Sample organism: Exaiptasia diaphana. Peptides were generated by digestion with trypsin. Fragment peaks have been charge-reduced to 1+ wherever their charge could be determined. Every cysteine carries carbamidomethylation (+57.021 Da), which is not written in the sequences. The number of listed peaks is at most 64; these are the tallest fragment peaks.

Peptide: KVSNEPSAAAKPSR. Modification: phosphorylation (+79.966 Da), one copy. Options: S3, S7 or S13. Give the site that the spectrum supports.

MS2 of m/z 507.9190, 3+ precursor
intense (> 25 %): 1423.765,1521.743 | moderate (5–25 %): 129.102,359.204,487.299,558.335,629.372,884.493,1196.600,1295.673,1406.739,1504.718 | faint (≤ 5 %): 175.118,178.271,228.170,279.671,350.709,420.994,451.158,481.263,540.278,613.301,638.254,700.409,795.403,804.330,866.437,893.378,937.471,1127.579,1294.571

Placement on S3 fits b5 at 638.254, y9 at 884.493 and y11 at 1127.579; placement on S7 does not. On the basis of y3 at 359.204, y5 at 558.335 and y9 at 884.493, the site that fits is S3, not S13. The site is S3, and the peptide is written KVS(+79.97)NEPSAAAKPSR.

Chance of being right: 99%
Labelled peaks: 1521.743 [precursor], 359.204 [y3], 884.493 [y9], 1196.600 [y12-H3PO4], 558.335 [y5], 629.372 [y6], 1295.673 [y13-H3PO4], 487.299 [y4], 804.330 [b7-H2O], 638.254 [b5], 937.471 [b10-H3PO4], 700.409 [y7], 540.278 [b5-H3PO4], 866.437 [b9-H3PO4], 795.403 [b8-H3PO4], 279.671 [y5++], 893.378 [b8], 350.709 [y7++], 1127.579 [y11], 1294.571 [y12], 175.118 [y1], 228.170 [b2]